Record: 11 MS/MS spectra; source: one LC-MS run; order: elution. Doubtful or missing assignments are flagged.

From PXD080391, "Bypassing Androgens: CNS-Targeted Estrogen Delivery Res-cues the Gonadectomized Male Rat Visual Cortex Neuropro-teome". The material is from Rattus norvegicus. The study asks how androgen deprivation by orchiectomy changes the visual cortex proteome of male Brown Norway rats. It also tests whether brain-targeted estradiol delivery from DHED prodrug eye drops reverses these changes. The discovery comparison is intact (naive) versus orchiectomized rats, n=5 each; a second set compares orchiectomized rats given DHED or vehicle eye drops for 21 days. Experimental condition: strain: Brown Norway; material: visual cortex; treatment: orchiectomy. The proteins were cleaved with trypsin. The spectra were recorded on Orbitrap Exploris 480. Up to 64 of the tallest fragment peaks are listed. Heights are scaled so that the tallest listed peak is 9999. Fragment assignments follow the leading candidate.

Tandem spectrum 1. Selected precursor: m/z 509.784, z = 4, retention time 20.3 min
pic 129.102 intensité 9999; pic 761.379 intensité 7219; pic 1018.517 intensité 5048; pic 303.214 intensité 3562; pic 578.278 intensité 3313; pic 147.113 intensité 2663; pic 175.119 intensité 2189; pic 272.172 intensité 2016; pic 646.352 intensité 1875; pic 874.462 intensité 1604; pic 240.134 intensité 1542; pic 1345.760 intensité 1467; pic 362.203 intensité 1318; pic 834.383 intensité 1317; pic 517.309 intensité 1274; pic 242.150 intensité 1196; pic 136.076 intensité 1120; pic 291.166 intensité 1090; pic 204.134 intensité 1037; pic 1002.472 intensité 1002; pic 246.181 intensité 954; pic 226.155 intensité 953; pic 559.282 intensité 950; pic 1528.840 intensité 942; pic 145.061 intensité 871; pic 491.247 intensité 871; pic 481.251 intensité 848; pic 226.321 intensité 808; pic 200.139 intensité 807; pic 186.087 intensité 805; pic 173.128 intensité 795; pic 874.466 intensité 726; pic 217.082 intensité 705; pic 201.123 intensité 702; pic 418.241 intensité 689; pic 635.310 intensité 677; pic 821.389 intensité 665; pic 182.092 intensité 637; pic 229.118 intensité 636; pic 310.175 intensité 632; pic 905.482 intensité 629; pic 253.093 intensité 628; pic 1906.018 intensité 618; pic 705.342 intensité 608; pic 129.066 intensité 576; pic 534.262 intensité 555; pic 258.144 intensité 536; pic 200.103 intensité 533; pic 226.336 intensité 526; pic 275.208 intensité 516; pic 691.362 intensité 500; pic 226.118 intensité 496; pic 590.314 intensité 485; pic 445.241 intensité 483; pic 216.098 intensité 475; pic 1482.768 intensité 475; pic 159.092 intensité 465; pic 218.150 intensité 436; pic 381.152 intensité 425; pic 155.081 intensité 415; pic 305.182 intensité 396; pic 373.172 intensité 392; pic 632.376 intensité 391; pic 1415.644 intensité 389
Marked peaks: [(147.113, "y1"), (204.134, "y2"), (291.166, "y3"), (362.203, "y4"), (491.247, "y5"), (578.278, "y6"), (691.362, "y7"), (242.150, "b2"), (1345.760, "b12"), (129.102, "y1-18"), (1906.018, "y18-17"), (1528.840, "b14-17")]
Putative peptide: IQAKPKPKPNQN[+0.9840]LSEASGK
Assignment confidence: uncertain
Runners-up: IQAKPKPKPN[+0.9840]QNLSEASGK (outside chance); IQAKPKPKPNQ[+0.9840]NLSEASGK (outside chance)
The site of the modification is ambiguous.
Species: Rattus norvegicus | Observed mass: 2035.107 Da

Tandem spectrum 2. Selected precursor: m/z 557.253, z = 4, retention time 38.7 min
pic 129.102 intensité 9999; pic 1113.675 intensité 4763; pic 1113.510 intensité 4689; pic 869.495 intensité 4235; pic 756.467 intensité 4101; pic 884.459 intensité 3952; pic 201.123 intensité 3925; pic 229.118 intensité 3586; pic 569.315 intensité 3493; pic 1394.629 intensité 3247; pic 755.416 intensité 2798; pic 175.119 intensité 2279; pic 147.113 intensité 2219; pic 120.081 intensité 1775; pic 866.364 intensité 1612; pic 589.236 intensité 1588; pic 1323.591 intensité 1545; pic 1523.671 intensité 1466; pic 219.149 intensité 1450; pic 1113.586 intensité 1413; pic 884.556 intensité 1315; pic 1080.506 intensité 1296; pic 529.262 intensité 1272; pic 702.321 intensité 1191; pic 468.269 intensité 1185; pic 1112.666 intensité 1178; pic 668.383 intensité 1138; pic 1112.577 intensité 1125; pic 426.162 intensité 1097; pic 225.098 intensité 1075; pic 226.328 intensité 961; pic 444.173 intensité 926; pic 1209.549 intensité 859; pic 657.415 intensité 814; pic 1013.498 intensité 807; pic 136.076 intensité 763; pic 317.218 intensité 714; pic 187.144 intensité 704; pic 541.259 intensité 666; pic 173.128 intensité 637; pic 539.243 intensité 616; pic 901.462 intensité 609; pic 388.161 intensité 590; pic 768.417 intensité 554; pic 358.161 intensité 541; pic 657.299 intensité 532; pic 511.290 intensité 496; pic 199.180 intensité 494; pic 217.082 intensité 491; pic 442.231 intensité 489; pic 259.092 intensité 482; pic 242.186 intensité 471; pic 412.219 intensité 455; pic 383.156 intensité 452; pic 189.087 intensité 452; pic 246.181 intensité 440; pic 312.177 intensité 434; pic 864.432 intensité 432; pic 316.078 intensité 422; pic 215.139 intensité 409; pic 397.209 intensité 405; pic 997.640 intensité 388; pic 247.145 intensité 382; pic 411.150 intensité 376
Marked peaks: [(175.119, "y1"), (864.432, "y6"), (1080.506, "y8"), (1209.549, "y9"), (1323.591, "y10"), (1394.629, "y11"), (1523.671, "y12"), (225.098, "b2"), (388.161, "b3"), (589.236, "b5"), (702.321, "b6"), (120.081, "immonium F"), (136.076, "immonium Y")]
Putative peptide: SHYSNIEANESEEERQFR with an M+1 precursor
Assignment confidence: secure
Runners-up: -
Observed mass: 2224.983 Da (M+1 peak) | Order taken from the database: S1-H2, S4-N5, S11-E12, E13-F17

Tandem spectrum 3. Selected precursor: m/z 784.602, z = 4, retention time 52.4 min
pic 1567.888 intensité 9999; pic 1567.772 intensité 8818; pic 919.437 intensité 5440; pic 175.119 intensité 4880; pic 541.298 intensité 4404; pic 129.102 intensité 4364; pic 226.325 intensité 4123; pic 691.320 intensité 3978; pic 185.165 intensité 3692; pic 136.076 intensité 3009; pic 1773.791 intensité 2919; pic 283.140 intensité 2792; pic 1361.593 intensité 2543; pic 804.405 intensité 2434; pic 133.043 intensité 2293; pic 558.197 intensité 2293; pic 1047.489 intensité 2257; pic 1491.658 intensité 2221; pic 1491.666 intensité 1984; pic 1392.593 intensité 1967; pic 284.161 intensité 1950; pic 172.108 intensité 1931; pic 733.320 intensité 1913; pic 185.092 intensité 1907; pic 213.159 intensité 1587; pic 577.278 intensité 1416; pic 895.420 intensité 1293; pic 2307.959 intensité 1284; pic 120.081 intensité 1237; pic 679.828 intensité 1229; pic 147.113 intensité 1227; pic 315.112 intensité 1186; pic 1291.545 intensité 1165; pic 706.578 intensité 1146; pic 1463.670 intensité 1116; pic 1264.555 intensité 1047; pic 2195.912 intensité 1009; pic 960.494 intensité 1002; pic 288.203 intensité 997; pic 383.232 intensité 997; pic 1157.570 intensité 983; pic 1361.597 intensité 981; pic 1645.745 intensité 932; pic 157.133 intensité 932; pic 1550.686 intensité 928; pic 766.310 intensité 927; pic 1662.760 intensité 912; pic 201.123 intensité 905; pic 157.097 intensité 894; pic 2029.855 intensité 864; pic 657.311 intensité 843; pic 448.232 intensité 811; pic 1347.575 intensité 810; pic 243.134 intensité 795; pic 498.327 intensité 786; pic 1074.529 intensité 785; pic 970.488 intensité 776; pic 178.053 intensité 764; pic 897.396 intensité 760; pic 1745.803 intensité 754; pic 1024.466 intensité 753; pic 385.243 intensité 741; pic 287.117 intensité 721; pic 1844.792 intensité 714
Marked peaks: [(175.119, "y1"), (288.203, "y2"), (448.232, "y3"), (577.278, "y4"), (691.320, "y5"), (804.405, "y6"), (919.437, "y7"), (1047.489, "y8"), (1264.555, "y10"), (1361.593, "y11"), (1291.545, "b11"), (1392.593, "b12"), (1491.658, "b13"), (1645.745, "b15"), (1773.791, "b16"), (1463.670, "a13"), (1745.803, "a16"), (283.140, "internal PGQ"), (315.112, "internal PGC[+57.0215]"), (558.197, "internal PGC[+57.0215]QD"), (120.081, "immonium F"), (133.043, "immonium C(cam)"), (136.076, "immonium Y")]
Putative peptide: AAYC[+57.0215]AC[+57.0215]RPGFHTVPGQPGC[+57.0215]QDINEC[+57.0215]LR with an M+1 precursor
Assignment confidence: secure
Runners-up: -
Species: Rattus norvegicus | Observed mass: 3134.379 Da (M+1 peak) | Order taken from the database: A1-H11, P14-G15, G18-C19

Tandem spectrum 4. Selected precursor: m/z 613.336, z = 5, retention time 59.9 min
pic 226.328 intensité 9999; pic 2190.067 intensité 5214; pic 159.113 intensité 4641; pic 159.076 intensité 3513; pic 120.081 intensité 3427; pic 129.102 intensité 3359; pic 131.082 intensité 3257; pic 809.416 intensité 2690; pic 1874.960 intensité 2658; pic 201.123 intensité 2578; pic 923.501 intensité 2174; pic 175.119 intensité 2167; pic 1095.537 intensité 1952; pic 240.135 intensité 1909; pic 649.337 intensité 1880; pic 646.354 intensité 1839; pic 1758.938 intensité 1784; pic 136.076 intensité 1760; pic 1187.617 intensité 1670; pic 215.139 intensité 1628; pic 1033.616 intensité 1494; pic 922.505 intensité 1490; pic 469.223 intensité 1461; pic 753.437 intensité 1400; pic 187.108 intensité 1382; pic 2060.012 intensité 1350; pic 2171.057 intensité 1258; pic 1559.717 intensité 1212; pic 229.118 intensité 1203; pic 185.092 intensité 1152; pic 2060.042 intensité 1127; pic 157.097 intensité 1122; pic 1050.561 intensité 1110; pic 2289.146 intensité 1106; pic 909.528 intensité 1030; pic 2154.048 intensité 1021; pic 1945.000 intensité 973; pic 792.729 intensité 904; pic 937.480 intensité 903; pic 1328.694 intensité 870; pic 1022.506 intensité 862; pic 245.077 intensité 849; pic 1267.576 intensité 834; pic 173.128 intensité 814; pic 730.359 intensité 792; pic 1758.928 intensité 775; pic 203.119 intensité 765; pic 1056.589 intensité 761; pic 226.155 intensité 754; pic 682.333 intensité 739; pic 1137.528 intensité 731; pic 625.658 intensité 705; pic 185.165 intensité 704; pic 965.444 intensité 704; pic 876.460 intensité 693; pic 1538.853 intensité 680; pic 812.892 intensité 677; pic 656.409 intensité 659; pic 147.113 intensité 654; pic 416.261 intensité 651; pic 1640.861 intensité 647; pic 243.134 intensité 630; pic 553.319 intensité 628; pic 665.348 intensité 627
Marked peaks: [(175.119, "y1"), (553.319, "y4"), (753.437, "y6"), (909.528, "y8"), (1056.589, "y9"), (185.092, "b2"), (1538.853, "b15"), (157.097, "a2"), (120.081, "immonium F")]
Putative peptide: SPATAPKPMPPRPPLPNQQFGVSLQHLR with an M+1 precursor
Assignment confidence: probable
Runners-up: -
Species: Rattus norvegicus | Observed mass: 3061.644 Da (M+1 peak) | Order taken from the database: S1-P2, A3-L15, P16-Q19, G21-V22, S23-L24, Q25-L27

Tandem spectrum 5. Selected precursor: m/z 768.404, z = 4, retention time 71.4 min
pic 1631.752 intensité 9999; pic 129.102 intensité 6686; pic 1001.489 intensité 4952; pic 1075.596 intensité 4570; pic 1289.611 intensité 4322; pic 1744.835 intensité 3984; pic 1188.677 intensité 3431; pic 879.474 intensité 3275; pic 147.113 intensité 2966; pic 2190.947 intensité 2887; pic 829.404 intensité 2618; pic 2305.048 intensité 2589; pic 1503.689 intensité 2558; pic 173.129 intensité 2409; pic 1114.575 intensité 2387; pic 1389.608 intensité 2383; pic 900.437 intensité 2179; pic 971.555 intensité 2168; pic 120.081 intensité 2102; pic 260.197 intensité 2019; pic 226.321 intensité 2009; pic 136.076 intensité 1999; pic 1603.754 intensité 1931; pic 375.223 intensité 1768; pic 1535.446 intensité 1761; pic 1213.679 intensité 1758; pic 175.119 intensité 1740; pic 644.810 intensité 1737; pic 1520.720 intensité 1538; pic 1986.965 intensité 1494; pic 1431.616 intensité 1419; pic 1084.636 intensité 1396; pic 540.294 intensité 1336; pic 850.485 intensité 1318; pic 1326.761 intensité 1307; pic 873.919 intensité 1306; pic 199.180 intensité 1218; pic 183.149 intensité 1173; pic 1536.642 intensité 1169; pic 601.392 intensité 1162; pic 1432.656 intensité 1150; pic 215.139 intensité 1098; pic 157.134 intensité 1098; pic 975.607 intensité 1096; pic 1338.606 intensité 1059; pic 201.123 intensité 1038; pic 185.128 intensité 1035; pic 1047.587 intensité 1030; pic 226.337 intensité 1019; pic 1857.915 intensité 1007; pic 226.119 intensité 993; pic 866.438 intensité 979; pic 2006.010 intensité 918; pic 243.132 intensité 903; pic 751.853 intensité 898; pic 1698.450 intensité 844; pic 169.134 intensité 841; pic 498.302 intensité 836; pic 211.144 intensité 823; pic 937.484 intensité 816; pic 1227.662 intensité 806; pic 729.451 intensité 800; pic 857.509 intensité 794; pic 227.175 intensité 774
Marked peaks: [(147.113, "y1"), (260.197, "y2"), (375.223, "y3"), (601.392, "y5"), (729.451, "y6"), (857.509, "y7"), (971.555, "y8"), (1084.636, "y9"), (1213.679, "y10"), (1326.761, "y11"), (1432.656, "b14"), (1503.689, "b15"), (1631.752, "b16"), (1744.835, "b17"), (1857.915, "b18"), (1986.965, "b19"), (129.102, "y1-18"), (226.119, "b2-17"), (1603.754, "a16")]
Putative peptide: KNPPSARN[+0.9840]GGHEADAQILELNQQLLDLK
Assignment confidence: favoured
Runners-up: KN[+0.9840]PPSARNGGHEADAQILELNQQLLDLK (outside chance)
The site of the modification is ambiguous.
Species: Rattus norvegicus | Observed mass: 3069.587 Da

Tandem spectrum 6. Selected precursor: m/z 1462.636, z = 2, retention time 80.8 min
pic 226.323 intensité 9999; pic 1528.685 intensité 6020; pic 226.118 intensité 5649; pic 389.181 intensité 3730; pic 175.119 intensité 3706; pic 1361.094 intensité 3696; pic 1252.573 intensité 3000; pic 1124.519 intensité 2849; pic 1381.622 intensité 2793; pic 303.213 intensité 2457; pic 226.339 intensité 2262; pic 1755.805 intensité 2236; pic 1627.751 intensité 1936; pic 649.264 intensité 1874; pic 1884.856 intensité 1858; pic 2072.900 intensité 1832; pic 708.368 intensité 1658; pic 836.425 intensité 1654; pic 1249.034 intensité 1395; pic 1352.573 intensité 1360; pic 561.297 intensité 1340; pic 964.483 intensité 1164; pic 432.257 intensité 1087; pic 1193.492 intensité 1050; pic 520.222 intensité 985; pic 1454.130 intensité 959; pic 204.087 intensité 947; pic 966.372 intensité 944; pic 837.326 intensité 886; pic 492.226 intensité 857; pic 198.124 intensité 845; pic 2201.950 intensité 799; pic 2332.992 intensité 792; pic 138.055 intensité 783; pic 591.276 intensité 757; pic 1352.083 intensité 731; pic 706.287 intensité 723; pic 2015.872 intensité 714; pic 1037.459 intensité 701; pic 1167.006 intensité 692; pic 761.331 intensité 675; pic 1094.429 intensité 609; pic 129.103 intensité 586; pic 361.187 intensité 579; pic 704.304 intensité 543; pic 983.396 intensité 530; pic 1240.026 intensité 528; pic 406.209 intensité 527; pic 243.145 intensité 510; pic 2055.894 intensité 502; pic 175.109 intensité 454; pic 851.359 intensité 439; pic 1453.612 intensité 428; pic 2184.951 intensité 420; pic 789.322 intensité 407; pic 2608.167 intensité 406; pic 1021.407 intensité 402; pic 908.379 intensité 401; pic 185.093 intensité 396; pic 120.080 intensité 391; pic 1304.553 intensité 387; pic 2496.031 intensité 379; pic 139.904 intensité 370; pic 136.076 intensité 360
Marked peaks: [(175.119, "y1"), (303.213, "y2"), (432.257, "y3"), (561.297, "y4"), (708.368, "y5"), (836.425, "y6"), (964.483, "y7"), (1124.519, "y8"), (1252.573, "y9"), (1381.622, "y10"), (1528.685, "y11"), (1627.751, "y12"), (1755.805, "y13"), (1884.856, "y14"), (2015.872, "y15"), (2072.900, "y16"), (2201.950, "y17"), (2332.992, "y18"), (1167.006, "y18^2"), (2496.031, "y19"), (1361.094, "y21^2"), (591.276, "b5"), (851.359, "b7"), (908.379, "b8"), (2055.894, "y16-17"), (2184.951, "y17-17"), (1240.026, "y19-17^2"), (1352.083, "y21-18^2"), (1352.573, "y21-17^2"), (185.093, "b2-18"), (704.304, "b6-18"), (1021.407, "b9-18"), (175.109, "a2"), (1453.612, "precursor-17^2"), (198.124, "internal PQ-28"), (226.118, "internal PQ"), (389.181, "internal PQY"), (520.222, "internal PQYM"), (649.264, "internal PQYME"), (706.287, "internal PQYMEG"), (120.080, "immonium F"), (136.076, "immonium Y")]
Putative peptide: TTPQYMEGMEQVFEQC[+57.0215]QQFEEKR with an M+1 precursor
Assignment confidence: secure
Runners-up: -
Species: Rattus norvegicus | Observed mass: 2923.257 Da (M+1 peak) | Order taken from the database: P3-Q4

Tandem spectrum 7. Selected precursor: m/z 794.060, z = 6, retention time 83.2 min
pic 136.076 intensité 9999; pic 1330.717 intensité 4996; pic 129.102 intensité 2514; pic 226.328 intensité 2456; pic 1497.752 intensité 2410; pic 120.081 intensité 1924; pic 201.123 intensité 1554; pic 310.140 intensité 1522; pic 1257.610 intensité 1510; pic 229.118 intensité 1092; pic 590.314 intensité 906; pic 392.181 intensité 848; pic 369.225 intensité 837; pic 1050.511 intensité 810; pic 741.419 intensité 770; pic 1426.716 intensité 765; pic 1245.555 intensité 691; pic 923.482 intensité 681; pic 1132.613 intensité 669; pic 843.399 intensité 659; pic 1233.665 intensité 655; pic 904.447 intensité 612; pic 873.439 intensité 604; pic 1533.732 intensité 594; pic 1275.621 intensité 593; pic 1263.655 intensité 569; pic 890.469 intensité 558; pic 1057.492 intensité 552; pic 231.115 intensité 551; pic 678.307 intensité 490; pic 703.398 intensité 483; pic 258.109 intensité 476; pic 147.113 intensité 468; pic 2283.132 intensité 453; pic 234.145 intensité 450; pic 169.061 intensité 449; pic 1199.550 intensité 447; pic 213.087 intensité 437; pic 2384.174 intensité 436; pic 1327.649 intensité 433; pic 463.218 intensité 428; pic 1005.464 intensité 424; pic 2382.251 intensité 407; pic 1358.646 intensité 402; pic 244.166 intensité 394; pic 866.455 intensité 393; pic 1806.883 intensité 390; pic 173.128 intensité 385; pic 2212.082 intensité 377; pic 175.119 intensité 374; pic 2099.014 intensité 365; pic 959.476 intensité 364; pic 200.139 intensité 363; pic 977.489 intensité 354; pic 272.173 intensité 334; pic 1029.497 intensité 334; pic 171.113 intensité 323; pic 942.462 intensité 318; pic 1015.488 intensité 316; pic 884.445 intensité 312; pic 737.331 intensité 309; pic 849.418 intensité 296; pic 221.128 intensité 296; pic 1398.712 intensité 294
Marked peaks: [(147.113, "y1"), (234.145, "y2"), (590.314, "y6"), (703.398, "y7"), (866.455, "y8"), (923.482, "y9"), (2099.014, "y20"), (2212.082, "y21"), (2283.132, "y22"), (2384.174, "y23"), (171.113, "b2"), (1132.613, "b11"), (1263.655, "b12"), (1426.716, "b13"), (1497.752, "b14"), (1806.883, "b17"), (129.102, "y1-18"), (1257.610, "y24-17^2"), (1398.712, "a13"), (173.128, "internal SL-28"), (200.139, "internal AK"), (201.123, "internal SL"), (213.087, "internal PD"), (229.118, "internal VE"), (310.140, "internal PPD"), (120.081, "immonium F"), (136.076, "immonium Y")]
Putative peptide: VAKPGSLHLNDMYAPPDYASTFTALADNHISHNSSLGYLGAVESK
Assignment confidence: probable
Runners-up: -
Observed mass: 4758.316 Da | Order taken from the database: V1-A2, K3-D11, P15-D17, Y18-F22, A26-L36, G40-E43

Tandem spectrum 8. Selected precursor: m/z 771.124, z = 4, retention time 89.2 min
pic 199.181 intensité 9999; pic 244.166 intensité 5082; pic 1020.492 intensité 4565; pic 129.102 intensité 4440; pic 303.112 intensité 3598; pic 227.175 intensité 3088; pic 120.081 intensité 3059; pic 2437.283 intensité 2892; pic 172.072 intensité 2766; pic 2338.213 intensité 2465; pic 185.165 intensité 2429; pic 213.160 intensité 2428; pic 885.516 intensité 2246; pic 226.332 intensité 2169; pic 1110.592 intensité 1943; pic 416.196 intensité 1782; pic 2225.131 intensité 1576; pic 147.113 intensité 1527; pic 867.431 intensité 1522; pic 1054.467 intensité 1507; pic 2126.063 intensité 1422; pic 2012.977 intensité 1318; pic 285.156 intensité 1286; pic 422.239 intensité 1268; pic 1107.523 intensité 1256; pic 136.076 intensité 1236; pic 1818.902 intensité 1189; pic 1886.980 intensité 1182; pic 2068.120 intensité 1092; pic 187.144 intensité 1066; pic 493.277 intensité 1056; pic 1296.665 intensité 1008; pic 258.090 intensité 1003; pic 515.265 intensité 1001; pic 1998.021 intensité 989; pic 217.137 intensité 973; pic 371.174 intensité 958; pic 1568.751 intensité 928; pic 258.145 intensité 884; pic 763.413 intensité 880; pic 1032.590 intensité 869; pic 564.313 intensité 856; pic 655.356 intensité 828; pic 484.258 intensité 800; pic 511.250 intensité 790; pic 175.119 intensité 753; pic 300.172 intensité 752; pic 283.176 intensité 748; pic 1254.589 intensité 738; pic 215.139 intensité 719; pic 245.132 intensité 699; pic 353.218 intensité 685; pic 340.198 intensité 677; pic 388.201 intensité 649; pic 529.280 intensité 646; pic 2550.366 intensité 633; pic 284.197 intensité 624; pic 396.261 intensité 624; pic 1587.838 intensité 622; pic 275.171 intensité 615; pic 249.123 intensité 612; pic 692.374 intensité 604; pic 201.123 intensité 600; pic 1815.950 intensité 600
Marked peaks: [(175.119, "y1"), (1587.838, "y13"), (1815.950, "y15"), (1886.980, "y16"), (885.516, "y7-17"), (1998.021, "y17-17"), (249.123, "a2"), (120.081, "immonium F")]
Putative peptide: EFEETMDALQADIDQLEAEKTELKQR with an M+1 precursor
Assignment confidence: outside chance
Runners-up: TKAC[+57.0215]QDVSTPQDVHTTQGVPAARVEETR (outside chance)
The evidence is split between these peptides.
Observed mass: 3080.467 Da (M+1 peak)

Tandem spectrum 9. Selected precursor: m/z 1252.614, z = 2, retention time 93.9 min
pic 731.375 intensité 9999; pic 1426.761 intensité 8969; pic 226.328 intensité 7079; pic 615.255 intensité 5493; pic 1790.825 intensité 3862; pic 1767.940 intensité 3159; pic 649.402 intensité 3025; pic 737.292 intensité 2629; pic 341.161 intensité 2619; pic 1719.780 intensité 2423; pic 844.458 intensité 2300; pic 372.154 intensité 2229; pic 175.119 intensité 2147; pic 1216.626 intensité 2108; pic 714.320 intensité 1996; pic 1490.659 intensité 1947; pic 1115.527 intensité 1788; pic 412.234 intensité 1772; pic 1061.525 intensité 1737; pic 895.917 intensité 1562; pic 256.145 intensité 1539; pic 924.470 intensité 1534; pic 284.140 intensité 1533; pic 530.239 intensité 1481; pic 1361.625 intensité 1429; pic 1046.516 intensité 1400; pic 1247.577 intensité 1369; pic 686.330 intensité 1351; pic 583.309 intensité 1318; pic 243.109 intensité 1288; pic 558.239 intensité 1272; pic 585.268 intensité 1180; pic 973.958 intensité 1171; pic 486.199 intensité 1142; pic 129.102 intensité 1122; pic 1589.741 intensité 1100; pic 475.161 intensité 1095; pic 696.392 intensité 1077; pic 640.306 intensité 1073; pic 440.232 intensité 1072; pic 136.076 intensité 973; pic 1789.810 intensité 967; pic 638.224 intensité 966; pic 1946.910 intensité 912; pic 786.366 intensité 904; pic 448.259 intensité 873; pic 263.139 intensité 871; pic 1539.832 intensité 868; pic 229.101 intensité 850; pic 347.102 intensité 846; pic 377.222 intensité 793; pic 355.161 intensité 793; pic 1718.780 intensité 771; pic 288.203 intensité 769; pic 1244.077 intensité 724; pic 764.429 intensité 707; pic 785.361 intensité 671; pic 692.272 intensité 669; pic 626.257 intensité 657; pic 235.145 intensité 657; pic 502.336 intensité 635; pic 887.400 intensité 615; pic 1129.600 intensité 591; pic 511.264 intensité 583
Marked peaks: [(377.222, "y3"), (448.259, "y4"), (731.375, "y7"), (844.458, "y8"), (1046.516, "y10"), (1216.626, "y12"), (1426.761, "y14"), (1539.832, "y15"), (1767.940, "y17"), (263.139, "b2"), (737.292, "b6"), (129.102, "y1-18"), (1061.525, "y20-17^2"), (235.145, "a2"), (347.102, "internal CEN"), (355.161, "internal PGEA"), (372.154, "internal ENQ"), (475.161, "internal CENQ"), (486.199, "internal PGEAM"), (583.309, "internal PIGLSD"), (585.268, "internal PGEAMV"), (136.076, "immonium Y")]
Putative peptide: VYCENQPMLPIGLSDIPGEAMVK
Assignment confidence: probable
Runners-up: -
Observed mass: 2503.213 Da | Order taken from the database: V1-Y2, C3-Q6, P7-M8, P10-I11, G12-L13, S14-D15, P17-E19, M21-K23

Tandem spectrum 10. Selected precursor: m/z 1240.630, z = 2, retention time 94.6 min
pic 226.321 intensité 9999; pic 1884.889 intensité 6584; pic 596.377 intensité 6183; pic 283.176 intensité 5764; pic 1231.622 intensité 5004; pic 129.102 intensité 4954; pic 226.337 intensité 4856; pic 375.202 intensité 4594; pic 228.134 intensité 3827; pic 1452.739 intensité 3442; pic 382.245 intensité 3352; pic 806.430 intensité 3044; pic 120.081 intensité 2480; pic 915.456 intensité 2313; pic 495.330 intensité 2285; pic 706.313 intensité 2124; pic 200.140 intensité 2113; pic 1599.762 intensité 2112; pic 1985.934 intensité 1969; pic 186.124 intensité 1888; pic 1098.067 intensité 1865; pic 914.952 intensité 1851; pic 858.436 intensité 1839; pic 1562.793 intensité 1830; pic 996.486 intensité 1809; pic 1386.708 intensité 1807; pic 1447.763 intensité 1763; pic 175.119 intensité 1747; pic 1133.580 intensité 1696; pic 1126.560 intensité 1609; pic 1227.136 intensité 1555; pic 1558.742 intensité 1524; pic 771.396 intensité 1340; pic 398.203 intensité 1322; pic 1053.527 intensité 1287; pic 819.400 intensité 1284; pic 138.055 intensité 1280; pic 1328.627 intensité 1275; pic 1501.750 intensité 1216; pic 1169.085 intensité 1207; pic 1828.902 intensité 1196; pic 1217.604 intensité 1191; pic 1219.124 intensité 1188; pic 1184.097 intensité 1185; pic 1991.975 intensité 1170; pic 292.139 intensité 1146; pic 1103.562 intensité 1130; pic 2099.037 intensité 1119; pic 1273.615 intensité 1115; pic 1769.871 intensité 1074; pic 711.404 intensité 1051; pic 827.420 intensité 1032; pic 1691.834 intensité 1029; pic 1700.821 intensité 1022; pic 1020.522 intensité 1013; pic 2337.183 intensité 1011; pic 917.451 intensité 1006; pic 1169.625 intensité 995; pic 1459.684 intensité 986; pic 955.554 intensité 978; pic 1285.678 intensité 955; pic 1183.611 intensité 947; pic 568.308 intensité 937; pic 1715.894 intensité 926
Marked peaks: [(175.119, "y1"), (806.430, "y6"), (1020.522, "y8"), (1447.763, "y12"), (1562.793, "y13"), (1691.834, "y14"), (1828.902, "y15"), (914.952, "y15^2"), (1991.975, "y16"), (996.486, "y16^2"), (1126.560, "y18^2"), (228.134, "b2"), (375.202, "b3"), (917.451, "b7"), (1217.604, "b10"), (1328.627, "b11-18"), (200.140, "a2"), (1231.622, "precursor-17^2"), (120.081, "immonium F"), (915.456, "y15^2+i")]
Putative peptide: NIFIYHEDGKEIVDWFNALR with an M+1 precursor
Assignment confidence: secure
Runners-up: -
Observed mass: 2479.245 Da (M+1 peak) | Order taken from the database: N1-I2, G9-K10, E11-I12, V13-D14, W15-L19

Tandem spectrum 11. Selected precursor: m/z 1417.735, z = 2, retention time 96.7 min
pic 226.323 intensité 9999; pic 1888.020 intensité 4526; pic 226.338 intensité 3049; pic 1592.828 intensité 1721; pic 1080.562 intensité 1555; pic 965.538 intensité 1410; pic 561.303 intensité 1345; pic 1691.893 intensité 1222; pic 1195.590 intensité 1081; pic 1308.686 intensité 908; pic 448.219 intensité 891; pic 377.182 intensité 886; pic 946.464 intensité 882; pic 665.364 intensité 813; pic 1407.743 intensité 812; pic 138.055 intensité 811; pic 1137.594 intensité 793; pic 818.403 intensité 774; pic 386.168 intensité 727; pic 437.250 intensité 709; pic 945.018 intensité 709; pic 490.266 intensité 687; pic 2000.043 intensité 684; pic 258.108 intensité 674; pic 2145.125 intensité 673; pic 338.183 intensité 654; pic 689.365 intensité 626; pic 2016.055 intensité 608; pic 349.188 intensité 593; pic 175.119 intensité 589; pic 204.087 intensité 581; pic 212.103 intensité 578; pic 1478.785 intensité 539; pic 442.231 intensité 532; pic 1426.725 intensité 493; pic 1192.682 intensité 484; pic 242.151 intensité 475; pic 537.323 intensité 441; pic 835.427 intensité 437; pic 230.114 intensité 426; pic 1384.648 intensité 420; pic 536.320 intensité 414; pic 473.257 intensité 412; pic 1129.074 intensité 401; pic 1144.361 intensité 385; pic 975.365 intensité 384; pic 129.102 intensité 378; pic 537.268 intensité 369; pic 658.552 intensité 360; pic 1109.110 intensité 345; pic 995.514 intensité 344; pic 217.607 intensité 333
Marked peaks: [(175.119, "y1"), (338.183, "y2"), (437.250, "y3"), (536.320, "y4"), (665.364, "y5"), (965.538, "y8"), (1080.562, "y9"), (1195.590, "y10"), (1308.686, "y11"), (1407.743, "y12"), (1478.785, "y13"), (1592.828, "y14"), (1691.893, "y15"), (1888.020, "y17"), (2016.055, "y18"), (2145.125, "y19"), (230.114, "b3"), (377.182, "b4"), (448.219, "b5"), (561.303, "b6"), (689.365, "b7"), (818.403, "b8"), (946.464, "b9"), (1426.725, "b14"), (212.103, "b3-18"), (349.188, "a4"), (242.151, "internal LQ"), (258.108, "internal QE"), (386.168, "internal QEQ"), (442.231, "internal ALQE"), (537.323, "y4+i")]
Putative peptide: ASAFALQEQPVVNAVIDDATKEVVYR with an M+1 precursor
Assignment confidence: secure
Runners-up: -
Species: Rattus norvegicus | Observed mass: 2833.455 Da (M+1 peak) | Order taken from the database: A1-A3, P10-V11, A19-K21